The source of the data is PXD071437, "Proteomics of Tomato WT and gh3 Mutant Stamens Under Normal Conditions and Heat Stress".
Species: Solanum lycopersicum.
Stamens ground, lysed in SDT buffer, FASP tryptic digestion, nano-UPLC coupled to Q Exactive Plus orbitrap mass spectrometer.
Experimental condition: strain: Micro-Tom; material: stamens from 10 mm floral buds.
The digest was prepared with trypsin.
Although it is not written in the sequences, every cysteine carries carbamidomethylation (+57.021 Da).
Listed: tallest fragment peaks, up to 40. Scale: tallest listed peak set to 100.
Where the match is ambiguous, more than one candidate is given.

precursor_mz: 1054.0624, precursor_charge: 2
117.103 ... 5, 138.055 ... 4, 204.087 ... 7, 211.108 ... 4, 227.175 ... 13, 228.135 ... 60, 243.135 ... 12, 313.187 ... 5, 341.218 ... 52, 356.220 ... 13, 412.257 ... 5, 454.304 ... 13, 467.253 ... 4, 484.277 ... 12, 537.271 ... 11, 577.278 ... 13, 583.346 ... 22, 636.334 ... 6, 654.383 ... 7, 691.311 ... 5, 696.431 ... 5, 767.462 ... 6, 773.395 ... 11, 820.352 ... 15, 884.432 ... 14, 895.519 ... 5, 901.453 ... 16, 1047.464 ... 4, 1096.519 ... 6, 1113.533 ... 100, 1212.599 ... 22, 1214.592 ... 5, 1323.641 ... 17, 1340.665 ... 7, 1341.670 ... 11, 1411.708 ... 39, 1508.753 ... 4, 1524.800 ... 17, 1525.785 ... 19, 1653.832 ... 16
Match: VQLLEIAQVPDQHVNEFK
Est. probability: 99%
Alternatives: -
Modified residues: none | Formula: C95H151N25O29 | Monoisotopic mass: 2106.1110 Da | Precursor mass error: -0.3 ppm | Intensity explained: 83% | Bond coverage: 12 of 17 | From protein: UTP--glucose-1-phosphate uridylyltransferase (A0A3Q7GKC8) | Taxon: Solanum lycopersicum
Annotation: 211.108 = b2-NH3, 227.175 = internal LL, 228.135 = b2, 243.135 = internal LE, 313.187 = internal IAQ, 341.218 = b3, 356.220 = internal LLE, 412.257 = internal IAQV, 454.304 = b4, 484.277 = internal QLLE, 537.271 = y4, 583.346 = b5, 636.334 = y5, 696.431 = b6, 767.462 = b7, 773.395 = y6, 884.432 = y7-NH3, 895.519 = b8, 901.453 = y7, 1096.519 = y9-NH3, 1113.533 = y9, 1212.599 = y10, 1323.641 = y11-NH3, 1340.665 = y11, 1411.708 = y12, 1524.800 = y13, 1653.832 = y14